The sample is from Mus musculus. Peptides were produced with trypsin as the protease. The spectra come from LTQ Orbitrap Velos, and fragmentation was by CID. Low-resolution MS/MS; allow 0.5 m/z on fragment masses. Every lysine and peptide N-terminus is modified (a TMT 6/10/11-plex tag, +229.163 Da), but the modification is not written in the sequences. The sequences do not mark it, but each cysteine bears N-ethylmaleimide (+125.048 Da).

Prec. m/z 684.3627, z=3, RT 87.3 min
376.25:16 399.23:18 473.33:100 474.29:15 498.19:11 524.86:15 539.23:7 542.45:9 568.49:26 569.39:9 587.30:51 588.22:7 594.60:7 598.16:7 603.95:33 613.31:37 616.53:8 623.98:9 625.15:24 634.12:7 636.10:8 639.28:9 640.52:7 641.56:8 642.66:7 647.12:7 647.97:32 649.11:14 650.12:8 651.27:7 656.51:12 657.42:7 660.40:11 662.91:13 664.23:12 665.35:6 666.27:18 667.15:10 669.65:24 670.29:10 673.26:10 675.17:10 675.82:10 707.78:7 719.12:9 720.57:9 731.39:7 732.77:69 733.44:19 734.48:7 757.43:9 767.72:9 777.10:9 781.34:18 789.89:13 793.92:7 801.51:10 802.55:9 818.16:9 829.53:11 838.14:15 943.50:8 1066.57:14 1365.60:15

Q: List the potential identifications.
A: VTWDSTFCAVNPK - 99%

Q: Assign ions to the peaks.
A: y1 (376.25) | y2 (473.33) | y2 iso1 (474.29) | b7-H2O^2 (524.86) | y3 (587.30) | y3 iso1 (588.22) | b8^2 (647.97) | b4 (731.39) | b10^2 (732.77) | y5 (757.43) | b11^2 (789.89) | b12-H2O^2 (829.53) | b7 (1066.57) | b9 (1365.60)